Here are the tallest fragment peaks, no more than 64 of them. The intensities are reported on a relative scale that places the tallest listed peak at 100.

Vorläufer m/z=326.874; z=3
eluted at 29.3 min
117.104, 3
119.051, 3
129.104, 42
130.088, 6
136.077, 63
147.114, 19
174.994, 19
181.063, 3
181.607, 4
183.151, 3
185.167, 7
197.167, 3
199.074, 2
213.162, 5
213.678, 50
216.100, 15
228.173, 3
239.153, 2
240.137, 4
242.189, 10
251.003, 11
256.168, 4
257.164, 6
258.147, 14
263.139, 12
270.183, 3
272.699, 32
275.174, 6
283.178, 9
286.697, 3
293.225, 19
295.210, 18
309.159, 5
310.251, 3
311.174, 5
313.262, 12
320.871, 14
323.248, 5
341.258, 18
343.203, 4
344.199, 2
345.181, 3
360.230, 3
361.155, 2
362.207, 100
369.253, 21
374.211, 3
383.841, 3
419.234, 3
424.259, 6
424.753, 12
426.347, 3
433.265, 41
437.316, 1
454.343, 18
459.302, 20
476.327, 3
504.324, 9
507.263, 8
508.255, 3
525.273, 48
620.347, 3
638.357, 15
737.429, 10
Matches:
1. LKVLYSQK (very high)
Elemental formula: C46H79N11O12 | Monoisotopic mass: 977.5910 Da | Matched intensity: 67% | Bond coverage: 7 of 7 | Source protein: Cell division cycle protein 20 homolog (CDC20, Q12834) | Measured neutral mass: 977.600 Da | Order not shown by the fragments: none
Interpreted peaks: 362.207: y3, 136.077: imm Y, 525.273: y4, 129.104: y1-H2O, 433.265: y7++, 147.114: y1, 454.343: b4, 341.258: b3, 638.357: y5, 216.100: SQ internal, 258.147: y2-NH3, 320.871: precursor-H2O+++, 263.139: y4++, 313.262: a3, 424.753: y7-NH3++, 737.429: y6, 242.189: b2, 504.324: KVLY internal, 507.263: y4-H2O, 185.167: VL-CO internal, 130.088: y1-NH3, 424.259: y7-H2O++, 275.174: y2, 257.164: y2-H2O, 323.248: b3-H2O, 213.162: VL internal, 181.607: y3++, 228.173: KV internal, 426.347: a4, 620.347: y5-H2O, 345.181: y3-NH3, 344.199: y3-H2O, 437.316: b4-NH3

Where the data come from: Sample species: Homo sapiens. The sample was digested using trypsin. Spectra were acquired by HCD fragmentation.